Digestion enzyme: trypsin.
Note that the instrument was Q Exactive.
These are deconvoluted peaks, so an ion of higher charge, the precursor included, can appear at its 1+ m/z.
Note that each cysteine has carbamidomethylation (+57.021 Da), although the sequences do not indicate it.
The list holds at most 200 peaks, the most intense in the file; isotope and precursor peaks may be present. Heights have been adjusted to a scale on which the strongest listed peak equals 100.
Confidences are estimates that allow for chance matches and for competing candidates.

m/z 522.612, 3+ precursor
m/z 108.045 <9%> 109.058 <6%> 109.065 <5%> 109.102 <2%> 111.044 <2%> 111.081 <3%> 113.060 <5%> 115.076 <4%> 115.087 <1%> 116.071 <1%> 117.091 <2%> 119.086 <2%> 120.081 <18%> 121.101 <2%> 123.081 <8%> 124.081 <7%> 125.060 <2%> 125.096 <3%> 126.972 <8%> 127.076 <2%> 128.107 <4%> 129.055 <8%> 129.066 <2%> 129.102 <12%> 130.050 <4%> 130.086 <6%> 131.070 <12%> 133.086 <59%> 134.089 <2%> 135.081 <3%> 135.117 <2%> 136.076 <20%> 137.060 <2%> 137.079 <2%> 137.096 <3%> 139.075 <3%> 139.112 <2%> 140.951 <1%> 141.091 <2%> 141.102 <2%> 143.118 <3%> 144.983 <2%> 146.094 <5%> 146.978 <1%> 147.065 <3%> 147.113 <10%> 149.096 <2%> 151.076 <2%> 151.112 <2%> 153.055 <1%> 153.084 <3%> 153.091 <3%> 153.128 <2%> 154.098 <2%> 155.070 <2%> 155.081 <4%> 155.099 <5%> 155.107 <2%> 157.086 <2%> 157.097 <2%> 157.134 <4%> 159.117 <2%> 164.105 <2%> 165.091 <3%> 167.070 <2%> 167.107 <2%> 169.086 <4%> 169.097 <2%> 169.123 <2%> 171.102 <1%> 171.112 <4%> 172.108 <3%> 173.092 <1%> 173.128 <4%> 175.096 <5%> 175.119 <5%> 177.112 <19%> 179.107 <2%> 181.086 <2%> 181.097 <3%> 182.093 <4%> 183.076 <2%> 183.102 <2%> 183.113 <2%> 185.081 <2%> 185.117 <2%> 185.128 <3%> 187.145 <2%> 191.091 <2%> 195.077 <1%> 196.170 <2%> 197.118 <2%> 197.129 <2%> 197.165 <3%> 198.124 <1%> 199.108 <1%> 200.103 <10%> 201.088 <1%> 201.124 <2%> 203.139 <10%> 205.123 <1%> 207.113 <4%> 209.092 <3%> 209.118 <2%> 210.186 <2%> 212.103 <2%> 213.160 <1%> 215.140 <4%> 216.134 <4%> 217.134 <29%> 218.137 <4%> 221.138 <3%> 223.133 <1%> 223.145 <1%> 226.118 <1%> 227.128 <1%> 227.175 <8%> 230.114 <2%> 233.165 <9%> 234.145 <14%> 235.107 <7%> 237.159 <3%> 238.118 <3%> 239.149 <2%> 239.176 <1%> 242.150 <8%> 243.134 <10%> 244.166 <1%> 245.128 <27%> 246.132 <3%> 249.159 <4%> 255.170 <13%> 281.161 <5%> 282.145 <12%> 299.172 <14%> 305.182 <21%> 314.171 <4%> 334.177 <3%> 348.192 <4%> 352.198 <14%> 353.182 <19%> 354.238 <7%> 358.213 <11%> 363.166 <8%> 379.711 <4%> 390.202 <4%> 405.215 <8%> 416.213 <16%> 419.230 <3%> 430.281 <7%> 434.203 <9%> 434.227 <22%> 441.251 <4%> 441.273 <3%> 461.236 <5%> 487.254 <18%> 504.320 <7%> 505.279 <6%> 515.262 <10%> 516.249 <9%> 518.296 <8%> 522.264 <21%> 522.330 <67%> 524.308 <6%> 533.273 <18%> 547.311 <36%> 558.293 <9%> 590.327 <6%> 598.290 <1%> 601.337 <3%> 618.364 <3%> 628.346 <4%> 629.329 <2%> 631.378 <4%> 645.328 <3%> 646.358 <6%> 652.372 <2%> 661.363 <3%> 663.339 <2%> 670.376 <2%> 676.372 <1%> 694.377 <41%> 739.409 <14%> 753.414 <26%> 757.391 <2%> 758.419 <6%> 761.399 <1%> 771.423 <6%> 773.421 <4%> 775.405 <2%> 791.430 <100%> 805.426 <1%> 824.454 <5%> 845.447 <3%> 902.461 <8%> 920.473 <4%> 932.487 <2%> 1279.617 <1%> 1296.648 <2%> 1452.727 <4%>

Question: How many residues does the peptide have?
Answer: 14 amino acid residues.

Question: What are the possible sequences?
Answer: QAVAYLEPFIEASK
P(correct): 99%

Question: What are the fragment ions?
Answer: 120.081 [imm(F)] | 129.102 [y1-H2O] | 130.086 [y1-NH3] | 136.076 [imm(Y)] | 137.079 [imm(Y) isotope] | 143.118 [int. AV-CO] | 147.113 [y1] | 171.112 [int. AV] | 172.108 [a2] | 173.092 [int. EA-CO] | 182.093 [b2-H2O] | 183.076 [b2-NH3] | 200.103 [b2] | 201.088 [int. EA] | 207.113 [int. AY-CO] | 215.140 [int. LE-CO] | 216.134 [y2-H2O] | 217.134 [int. PF-CO] | 218.137 [int. PF-CO isotope] | 234.145 [y2] | 235.107 [int. AY] | 242.150 [int. AVA] | 243.134 [int. LE] | 245.128 [int. PF] | 246.132 [int. PF isotope] | 281.161 [b3-H2O] | 282.145 [b3-NH3] | 299.172 [b3] | 305.182 [y3] | 314.171 [int. IEA] | 334.177 [int. VAY] | 348.192 [int. AYL] | 352.198 [b4-H2O] | 353.182 [b4-NH3] | 358.213 [int. PFI] | 390.202 [int. FIE] | 405.215 [int. AVAY] | 416.213 [y4-H2O] | 434.227 [y4] | 487.254 [int. LEPF] | 505.279 [a5] | 515.262 [b5-H2O] | 516.249 [b5-NH3] | 533.273 [b5] | 547.311 [y5] | 558.293 [int. PFIEA] | 618.364 [a6] | 628.346 [b6-H2O] | 629.329 [b6-NH3] | 645.328 [int. PFIEAS] | 646.358 [b6] | 676.372 [y6-H2O] | 694.377 [y6] | 757.391 [b7-H2O] | 773.421 [y7-H2O] | 775.405 [b7] | 791.430 [y7] | 902.461 [y8-H2O] | 920.473 [y8]

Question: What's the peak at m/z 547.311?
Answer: The peak at m/z 547.311 belongs to y5, i.e. the last 5 residues (IEASK), charge 1+.